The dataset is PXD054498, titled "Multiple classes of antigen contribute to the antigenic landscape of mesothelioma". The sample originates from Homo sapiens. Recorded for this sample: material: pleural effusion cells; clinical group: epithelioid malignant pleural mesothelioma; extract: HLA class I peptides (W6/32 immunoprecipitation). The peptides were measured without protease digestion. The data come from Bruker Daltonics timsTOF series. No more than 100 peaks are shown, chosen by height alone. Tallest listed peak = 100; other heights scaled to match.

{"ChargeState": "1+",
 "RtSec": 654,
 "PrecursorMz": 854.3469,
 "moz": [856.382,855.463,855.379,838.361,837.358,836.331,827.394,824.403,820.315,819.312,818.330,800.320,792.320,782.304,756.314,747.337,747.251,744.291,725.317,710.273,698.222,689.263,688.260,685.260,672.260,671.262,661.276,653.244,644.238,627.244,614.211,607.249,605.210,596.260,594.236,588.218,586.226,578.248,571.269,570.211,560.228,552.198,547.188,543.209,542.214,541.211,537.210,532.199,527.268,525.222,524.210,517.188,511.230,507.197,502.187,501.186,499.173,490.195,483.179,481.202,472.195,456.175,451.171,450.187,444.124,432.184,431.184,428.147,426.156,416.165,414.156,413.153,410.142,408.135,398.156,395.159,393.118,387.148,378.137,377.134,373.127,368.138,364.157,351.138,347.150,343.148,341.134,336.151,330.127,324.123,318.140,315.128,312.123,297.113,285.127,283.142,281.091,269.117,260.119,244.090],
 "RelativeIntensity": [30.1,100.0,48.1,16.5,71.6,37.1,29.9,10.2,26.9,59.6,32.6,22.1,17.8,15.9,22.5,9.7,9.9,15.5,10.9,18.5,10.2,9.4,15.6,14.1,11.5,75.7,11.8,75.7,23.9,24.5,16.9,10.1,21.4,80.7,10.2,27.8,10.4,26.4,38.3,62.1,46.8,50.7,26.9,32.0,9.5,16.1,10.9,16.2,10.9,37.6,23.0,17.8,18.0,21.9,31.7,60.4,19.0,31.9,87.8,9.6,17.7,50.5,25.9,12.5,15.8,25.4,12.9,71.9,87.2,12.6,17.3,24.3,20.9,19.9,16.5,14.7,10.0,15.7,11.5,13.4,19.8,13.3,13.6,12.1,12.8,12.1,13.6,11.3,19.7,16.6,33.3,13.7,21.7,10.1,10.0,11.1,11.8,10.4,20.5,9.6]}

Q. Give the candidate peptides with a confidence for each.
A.
* EEAGGGSTF	0.99

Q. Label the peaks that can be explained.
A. y6 = 525.222, y7 +A = 596.260, y8 +E = 725.317, b3 +EEA = 330.127, b4 +G = 387.148, b6 +GG = 501.186, b7 +S = 588.218, y3-H2O = 336.151, y5-H2O = 450.187, y7-H2O = 578.248, b5-H2O = 426.156, b6-H2O = 483.179, b7-H2O = 570.211, b8-H2O = 671.262, a7 = 560.228, precursor-H2O = 836.331, int. EAGG = 315.128, b6 iso1 = 502.187, b8-H2O iso1 = 672.260

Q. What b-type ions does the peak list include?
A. b3, b4, b6 and b7.

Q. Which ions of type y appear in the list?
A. y6, y7 and y8.

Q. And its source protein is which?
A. CCR4-NOT transcription complex subunit 11 (CNOT11, Q9UKZ1), residues 77 to 85.

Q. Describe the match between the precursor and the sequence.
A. The calculated m/z equals 854.3527; accordingly, the error equals -6.7 ppm.